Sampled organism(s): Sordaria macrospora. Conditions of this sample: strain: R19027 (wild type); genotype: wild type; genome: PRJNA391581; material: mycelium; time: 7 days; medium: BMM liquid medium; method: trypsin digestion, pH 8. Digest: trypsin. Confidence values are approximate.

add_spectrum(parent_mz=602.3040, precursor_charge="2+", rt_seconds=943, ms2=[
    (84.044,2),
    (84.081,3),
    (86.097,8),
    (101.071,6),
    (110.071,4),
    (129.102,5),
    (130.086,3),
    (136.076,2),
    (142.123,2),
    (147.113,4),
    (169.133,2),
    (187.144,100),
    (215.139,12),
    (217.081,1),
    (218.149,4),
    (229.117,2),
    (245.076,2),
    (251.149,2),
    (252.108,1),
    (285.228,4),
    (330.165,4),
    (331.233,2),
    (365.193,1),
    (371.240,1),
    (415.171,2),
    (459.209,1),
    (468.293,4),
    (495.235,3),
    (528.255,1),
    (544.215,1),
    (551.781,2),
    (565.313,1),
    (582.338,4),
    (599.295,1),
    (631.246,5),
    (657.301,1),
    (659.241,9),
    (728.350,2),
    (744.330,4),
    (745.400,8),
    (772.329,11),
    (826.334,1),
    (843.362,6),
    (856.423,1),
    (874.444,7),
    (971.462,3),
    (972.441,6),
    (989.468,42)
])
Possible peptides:
1. TIDEYNHLAK [0.99]
PTMs: none
Calculated mass: 1202.5932 Da
Error: +0.2 ppm
Cleavages seen: 9 of 9
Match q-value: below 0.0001
Source protein: Protein transport protein BOS1 (SMACR_05632, A0A8S8ZN08)
Taxon: Sordaria macrospora
Neutral mass: 1202.593 Da
Peak identities: {"147.113": "y1", "218.149": "y2", "331.233": "y3", "468.293": "y4", "582.338": "y5", "745.400": "y6", "874.444": "y7", "989.468": "y8", "495.235": "y8²⁺", "551.781": "y9²⁺", "215.139": "b2", "330.165": "b3", "459.209": "b4", "129.102": "y1-H2O", "130.086": "y1-NH3", "565.313": "y5-NH3", "856.423": "y7-H2O", "971.462": "y8-H2O", "972.441": "y8-NH3", "187.144": "a2", "217.081": "internal-DE-CO", "229.117": "internal-ID", "245.076": "internal-DE", "251.149": "internal-HL", "252.108": "internal-NH", "365.193": "internal-NHL", "415.171": "internal-YNH", "528.255": "internal-YNHL", "544.215": "internal-EYNH", "84.044": "Imm-E-H2O", "84.081": "Imm-K-NH3", "86.097": "Imm-L/I", "110.071": "Imm-H", "136.076": "Imm-Y"}